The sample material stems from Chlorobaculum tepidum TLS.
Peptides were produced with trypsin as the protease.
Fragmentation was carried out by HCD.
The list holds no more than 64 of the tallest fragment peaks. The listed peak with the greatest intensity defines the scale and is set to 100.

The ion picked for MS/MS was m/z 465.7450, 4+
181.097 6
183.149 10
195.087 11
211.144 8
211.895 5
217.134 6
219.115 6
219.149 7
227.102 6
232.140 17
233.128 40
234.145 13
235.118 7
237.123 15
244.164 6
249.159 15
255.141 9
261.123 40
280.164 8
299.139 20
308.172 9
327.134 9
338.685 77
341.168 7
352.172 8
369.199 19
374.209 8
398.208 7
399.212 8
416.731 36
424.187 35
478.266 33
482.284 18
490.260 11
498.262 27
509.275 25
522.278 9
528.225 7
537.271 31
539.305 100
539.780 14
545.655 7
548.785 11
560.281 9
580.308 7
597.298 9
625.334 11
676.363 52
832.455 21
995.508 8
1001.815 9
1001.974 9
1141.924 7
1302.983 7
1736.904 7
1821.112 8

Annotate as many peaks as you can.
* 539.305 = y5
* 338.685 = y6^2+
* 676.363 = y6
* 261.123 = int(PY)
* 233.128 = int(PY-CO)
* 416.731 = y8^2+
* 424.187 = int(PYY)
* 537.271 = b4
* 498.262 = y9^2+
* 509.275 = a4
* 832.455 = y8
* 299.139 = int(YY-CO)
* 369.199 = y3
* 482.284 = y4
* 232.140 = y2
* 539.780 = y10-H2O^2+
* 195.087 = int(HG)
* 548.785 = y10^2+
* 183.149 = a2
* 522.278 = y5-NH3
* 327.134 = int(YY)
* 308.172 = int(HGI)
* 597.298 = y11-NH3^2+
* 211.144 = b2
* 374.209 = b3
* 352.172 = y3-NH3
* 995.508 = y9

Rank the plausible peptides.
LPYYINTYGVHGIHGR (99%)